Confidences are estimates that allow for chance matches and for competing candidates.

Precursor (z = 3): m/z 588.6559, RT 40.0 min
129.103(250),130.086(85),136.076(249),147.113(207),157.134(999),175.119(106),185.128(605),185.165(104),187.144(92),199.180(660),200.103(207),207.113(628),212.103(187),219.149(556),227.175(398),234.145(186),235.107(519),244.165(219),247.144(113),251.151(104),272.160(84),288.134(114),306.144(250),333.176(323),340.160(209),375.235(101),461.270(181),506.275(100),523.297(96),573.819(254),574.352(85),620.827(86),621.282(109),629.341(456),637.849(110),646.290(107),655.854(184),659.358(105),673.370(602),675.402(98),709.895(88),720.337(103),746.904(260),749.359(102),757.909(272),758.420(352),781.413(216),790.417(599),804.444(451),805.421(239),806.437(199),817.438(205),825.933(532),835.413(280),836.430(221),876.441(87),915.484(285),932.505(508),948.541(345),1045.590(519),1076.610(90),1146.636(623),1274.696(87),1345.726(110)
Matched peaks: 147.113 -> y1 | 333.176 -> y3 | 461.270 -> y4 | 574.352 -> y5 | 675.402 -> y6 | 804.444 -> y7 | 932.505 -> y8 | 1045.590 -> y9 | 523.297 -> y9^2+ | 1146.636 -> y10 | 573.819 -> y10^2+ | 1274.696 -> y11 | 637.849 -> y11^2+ | 1345.726 -> y12 | 673.370 -> y12^2+ | 746.904 -> y13^2+ | 790.417 -> y14^2+ | 825.933 -> y15^2+ | 185.128 -> b2 | 272.160 -> b3 | 129.103 -> y1-H2O | 130.086 -> y1-NH3 | 915.484 -> y8-NH3 | 629.341 -> y11-NH3^2+ | 781.413 -> y14-H2O^2+ | 157.134 -> a2 | 244.165 -> a3 | 200.103 -> internal AQ | 207.113 -> internal SF-CO | 235.107 -> internal SF | 288.134 -> internal ASF-H2O | 306.144 -> internal ASF
Best hit: LASFAQTLQETLKGEK
Confidence: 99%
Molecular formula: C78H130N20O26 | Species: Homo sapiens | Neutral mass: 1762.946 Da

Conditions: The sample material stems from Homo sapiens. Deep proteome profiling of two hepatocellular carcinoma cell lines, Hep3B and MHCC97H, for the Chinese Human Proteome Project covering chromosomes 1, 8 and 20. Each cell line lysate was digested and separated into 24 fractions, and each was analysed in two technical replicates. Conditions of this sample: run type: fraction series; strain: MHCC97H; material: cells; health: hepatocellular carcinoma; method: Q Exactive, data-dependent LC-MS/MS; fraction: fraction 17. MS/MS fragmentation: HCD.